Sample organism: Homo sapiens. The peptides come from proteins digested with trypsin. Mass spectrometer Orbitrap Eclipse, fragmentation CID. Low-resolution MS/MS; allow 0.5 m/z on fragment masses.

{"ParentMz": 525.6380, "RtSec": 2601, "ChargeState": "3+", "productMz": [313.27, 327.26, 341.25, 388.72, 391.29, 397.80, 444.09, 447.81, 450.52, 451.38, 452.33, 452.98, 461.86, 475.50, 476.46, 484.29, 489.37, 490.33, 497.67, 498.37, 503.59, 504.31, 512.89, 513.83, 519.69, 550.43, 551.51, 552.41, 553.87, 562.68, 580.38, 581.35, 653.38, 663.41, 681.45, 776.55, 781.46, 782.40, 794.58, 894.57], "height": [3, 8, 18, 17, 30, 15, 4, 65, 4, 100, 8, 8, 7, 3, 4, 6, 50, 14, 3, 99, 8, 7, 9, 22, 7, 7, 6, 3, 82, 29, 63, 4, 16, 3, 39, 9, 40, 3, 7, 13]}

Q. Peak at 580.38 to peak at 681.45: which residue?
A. Gap: 101.07 | Match: threonine (T) | Residue mass: 101.05

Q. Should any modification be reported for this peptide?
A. Yes. Modification(s): a TMTpro tag on the N-terminus and a TMTpro tag on K8.

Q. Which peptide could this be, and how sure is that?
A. (+304.21)-NAYQLTEK(+304.21), 99%

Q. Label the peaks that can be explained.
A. 341.25 is y3++, 391.29 is a1 or b4++, 397.80 is y4++, 447.81 is b5++, 451.38 is y1, 452.33 is y1 M+1, 452.98 is y5-H2O++, 461.86 is y5++, 489.37 is b6-H2O++, 498.37 is b6++, 519.69 is parent-H2O+++, 553.87 is b7-H2O++, 562.68 is b7++, 580.38 is y2, 581.35 is y2 M+1, 653.38 is b3, 663.41 is y3-H2O, 681.45 is y3, 776.55 is y4-H2O, 781.46 is b4, 782.40 is b4 M+1, 794.58 is y4, 894.57 is b5